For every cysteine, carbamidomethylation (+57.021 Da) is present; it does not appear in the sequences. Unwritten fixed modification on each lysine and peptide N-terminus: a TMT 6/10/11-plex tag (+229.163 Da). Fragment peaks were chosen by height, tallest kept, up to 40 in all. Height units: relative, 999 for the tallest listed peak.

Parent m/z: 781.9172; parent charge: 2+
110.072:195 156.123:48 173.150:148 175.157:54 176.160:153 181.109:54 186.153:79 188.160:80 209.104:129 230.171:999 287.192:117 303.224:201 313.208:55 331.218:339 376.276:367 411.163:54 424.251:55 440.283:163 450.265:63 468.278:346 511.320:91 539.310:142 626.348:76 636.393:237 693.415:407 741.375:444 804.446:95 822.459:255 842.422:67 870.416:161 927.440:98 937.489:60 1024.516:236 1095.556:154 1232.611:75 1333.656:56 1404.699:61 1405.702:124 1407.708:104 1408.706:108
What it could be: {"THASDEGPYK": 0.99}
Mods: only the fixed ones
Chemical formula: C63[13C]8H109N15[15N]2O22
Monoisotopic mass: 1561.8142 Da
Precursor error: +3.6 ppm
Share of listed intensity explained: 82%
Bond coverage: 8 of 9
Taxon: Mus musculus
Observed mass: 1561.820 Da
Residues the ladder does not order: P8-Y9
Fragment matches:
  110.072 imm. H
  181.109 internal-HA-CO
  209.104 internal-HA
  230.171 tag ion
  303.224 a1
  331.218 b1
  376.276 y1
  411.163 internal-HASD
  440.283 a2
  450.265 b2-H2O
  468.278 b2
  511.320 a3
  539.310 b3
  626.348 b4
  636.393 y3
  693.415 y4
  741.375 b5
  804.446 y5-H2O
  822.459 y5
  842.422 a6
  870.416 b6
  927.440 b7
  937.489 y6
  1024.516 y7
  1095.556 y8
  1232.611 y9

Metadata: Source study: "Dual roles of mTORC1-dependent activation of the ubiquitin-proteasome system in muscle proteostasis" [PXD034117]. Organism: Mus musculus. Sample details: material: skeletal muscle. Proteins were cut into peptides with trypsin. Which instrument? Q Exactive HF.